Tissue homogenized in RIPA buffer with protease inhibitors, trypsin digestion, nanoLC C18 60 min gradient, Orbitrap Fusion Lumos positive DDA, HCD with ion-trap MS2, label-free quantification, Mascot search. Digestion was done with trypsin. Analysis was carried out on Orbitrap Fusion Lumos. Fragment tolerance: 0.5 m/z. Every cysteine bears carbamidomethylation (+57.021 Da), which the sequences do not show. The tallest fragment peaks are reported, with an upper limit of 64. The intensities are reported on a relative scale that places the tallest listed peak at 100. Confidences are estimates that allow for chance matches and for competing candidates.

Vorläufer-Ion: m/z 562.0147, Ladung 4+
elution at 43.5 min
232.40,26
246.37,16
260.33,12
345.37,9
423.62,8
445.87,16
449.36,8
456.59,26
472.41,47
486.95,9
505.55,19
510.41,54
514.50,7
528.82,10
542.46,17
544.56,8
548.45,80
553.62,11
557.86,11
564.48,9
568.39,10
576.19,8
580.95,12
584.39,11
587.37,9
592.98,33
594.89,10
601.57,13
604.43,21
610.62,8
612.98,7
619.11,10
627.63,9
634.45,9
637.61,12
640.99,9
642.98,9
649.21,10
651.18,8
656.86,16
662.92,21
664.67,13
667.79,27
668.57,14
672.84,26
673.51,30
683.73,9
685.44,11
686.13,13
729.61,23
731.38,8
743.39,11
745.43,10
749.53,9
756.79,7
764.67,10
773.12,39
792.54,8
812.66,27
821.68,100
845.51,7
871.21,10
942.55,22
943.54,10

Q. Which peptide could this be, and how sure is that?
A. CVMNVPSLCGTDHTERRGR
Confidence: confident
Could also be: none found

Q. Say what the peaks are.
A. 232.40 (y2) | 260.33 (b2) | 456.59 (y7++) | 544.56 (y4) | 557.86 (prec-H2O++++) | 564.48 (y9++) | 587.37 (b5-NH3) | 592.98 (y10++) | 604.43 (b5) | 610.62 (b11++) | 673.51 (y5) | 729.61 (y12++) | 756.79 (y6-H2O) | 773.12 (y13++) | 821.68 (y14++) | 871.21 (y15++)